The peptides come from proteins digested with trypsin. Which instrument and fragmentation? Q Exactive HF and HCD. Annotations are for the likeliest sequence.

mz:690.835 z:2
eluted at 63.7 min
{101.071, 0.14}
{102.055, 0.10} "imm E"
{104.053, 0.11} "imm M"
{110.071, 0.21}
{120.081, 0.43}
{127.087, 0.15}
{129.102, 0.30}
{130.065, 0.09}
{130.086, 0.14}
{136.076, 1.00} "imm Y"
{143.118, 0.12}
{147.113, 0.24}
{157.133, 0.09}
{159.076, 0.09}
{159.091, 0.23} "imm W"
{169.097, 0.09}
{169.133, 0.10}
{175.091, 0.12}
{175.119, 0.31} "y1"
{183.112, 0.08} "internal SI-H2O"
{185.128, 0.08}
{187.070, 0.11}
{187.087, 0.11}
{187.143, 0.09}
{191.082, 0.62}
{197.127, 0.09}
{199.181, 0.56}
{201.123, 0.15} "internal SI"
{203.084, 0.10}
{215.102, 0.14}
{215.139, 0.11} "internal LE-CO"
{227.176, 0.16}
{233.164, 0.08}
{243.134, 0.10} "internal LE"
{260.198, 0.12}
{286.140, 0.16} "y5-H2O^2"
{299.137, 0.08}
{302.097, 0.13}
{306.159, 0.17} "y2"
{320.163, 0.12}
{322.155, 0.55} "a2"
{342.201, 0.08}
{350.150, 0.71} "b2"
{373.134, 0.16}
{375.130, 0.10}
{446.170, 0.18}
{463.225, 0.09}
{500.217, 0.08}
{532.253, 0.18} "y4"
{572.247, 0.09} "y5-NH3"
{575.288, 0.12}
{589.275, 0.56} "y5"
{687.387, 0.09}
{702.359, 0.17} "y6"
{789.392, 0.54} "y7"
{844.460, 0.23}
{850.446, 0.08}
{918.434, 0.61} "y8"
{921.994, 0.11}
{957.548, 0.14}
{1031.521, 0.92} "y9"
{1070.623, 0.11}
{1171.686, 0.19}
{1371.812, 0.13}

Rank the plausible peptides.
1. YWLESIGPEMR	confident, 99%

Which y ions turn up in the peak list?
y1, y2, y4, y5, y6, y7, y8 and y9.

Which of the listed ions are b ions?
b2.

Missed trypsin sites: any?
It has none.